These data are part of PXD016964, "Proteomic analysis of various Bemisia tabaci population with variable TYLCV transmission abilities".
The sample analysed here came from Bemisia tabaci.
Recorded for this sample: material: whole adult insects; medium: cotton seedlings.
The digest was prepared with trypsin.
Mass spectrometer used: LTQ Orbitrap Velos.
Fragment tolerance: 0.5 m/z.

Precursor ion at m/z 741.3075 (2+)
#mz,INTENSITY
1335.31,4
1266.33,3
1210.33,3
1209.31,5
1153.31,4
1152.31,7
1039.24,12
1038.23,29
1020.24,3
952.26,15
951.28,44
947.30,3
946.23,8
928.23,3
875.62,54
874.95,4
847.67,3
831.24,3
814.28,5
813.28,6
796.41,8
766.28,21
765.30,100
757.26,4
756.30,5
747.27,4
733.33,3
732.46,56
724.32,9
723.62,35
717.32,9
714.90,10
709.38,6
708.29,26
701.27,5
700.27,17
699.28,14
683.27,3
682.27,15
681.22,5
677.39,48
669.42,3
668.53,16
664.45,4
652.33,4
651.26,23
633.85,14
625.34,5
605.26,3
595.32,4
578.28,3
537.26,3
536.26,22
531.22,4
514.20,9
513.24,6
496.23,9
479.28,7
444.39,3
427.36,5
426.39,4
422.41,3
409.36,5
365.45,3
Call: GASGGNSWGGN(+0.98)GGGSMK - 99%
Elemental formula: C58H88N20O24S
Calculated mass: 1480.6001 Da
Cleavages seen: 10 of 16
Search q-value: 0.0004
Source protein: RRM domain-containing protein (BEMITA_LOCUS4688, A0A9P0A6S8)
Residues the ladder does not order: G1-A2, G5-N6, G13-K17
Ion assignments:
479.28 → y5
513.24 → b7-H2O
514.20 → b7-NH3
531.22 → b7
536.26 → y6
537.26 → y6 iso1
605.26 → y13(2+)
633.85 → y14(2+)
651.26 → y7
652.33 → y7 iso1
677.39 → y15(2+)
699.28 → b8-H2O
700.27 → b8-NH3
701.27 → b8-NH3 iso1
708.29 → y8
709.38 → y8 iso1
717.32 → b8
732.46 → p-H2O(2+)
747.27 → y9-H2O
756.30 → b9-H2O
765.30 → y9
766.28 → y9 iso1
813.28 → b10-H2O
831.24 → b10
946.23 → b11
947.30 → b11 iso1
951.28 → y10
952.26 → y10 iso1
1038.23 → y11
1039.24 → y11 iso1